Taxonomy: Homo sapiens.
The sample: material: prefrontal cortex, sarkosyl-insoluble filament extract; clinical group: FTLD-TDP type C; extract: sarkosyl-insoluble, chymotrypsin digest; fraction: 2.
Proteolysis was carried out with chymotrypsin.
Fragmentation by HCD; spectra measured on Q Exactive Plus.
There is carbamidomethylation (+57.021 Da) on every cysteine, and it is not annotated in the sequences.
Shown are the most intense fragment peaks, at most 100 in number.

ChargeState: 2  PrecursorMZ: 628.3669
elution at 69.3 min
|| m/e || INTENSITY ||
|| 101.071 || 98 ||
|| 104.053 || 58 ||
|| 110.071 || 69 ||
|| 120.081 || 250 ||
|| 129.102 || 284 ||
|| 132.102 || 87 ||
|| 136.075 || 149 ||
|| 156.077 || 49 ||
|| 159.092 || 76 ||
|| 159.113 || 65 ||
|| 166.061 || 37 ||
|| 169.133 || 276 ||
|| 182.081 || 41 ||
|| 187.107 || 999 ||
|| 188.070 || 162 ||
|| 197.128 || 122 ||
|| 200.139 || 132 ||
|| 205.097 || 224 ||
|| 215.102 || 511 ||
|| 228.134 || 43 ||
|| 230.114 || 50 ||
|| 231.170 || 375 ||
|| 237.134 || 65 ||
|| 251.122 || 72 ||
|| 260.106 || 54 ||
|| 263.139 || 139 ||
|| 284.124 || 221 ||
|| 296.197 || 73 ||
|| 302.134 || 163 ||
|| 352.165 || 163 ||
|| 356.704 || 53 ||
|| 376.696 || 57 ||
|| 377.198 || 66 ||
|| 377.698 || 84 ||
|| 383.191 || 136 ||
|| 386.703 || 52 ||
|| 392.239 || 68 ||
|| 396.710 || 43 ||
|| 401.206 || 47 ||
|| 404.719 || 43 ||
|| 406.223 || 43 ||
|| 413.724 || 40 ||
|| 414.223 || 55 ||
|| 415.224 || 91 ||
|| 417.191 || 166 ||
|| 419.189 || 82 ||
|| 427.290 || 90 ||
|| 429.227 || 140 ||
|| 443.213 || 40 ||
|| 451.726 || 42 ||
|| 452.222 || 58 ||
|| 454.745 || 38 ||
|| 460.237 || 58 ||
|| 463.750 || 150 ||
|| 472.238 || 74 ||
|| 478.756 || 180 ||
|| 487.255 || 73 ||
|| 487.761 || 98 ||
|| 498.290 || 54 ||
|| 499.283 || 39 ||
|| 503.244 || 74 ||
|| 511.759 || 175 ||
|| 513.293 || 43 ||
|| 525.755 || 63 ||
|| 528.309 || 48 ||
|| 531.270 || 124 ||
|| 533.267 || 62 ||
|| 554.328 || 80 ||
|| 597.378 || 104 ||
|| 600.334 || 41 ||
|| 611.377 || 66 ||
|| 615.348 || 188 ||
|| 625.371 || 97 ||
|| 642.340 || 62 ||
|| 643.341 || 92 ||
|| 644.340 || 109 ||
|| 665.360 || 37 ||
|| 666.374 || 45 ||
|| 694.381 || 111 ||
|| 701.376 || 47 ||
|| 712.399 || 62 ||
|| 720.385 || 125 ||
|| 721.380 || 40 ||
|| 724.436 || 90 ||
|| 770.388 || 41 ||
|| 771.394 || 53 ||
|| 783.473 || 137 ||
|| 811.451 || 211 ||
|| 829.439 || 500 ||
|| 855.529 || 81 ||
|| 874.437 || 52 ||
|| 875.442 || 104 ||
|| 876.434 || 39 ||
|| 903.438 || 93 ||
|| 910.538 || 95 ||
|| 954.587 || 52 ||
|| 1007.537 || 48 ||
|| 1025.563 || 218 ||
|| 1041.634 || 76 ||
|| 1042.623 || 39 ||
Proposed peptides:
#1 DVSVAKTQPVVL	0.99
Molecular formula: C56H98N14O18; Explained intensity: 38%; Protein match: WD repeat-containing protein 37 (WDR37, Q9Y2I8); Protein's organism: Homo sapiens; Observed mass: 1254.719 Da
Marked peaks: 187.11: a2; 215.10: b2; 829.44: b8; 231.17: y2; 284.12: b3-18; 1025.56: b10; 302.13: b3; 463.75: b9^2; 383.19: b4-18; 101.07: immonium Q; 415.22: b8^2; 427.29: y4; 132.10: y1; 855.53: y8; 1041.63: y10; 472.24: b5; 296.20: int. PVV; 954.59: y9; 1007.54: b10-18; 401.21: b4; 701.38: b7; 406.22: b8-18^2; 600.33: b6; 454.75: b9-18^2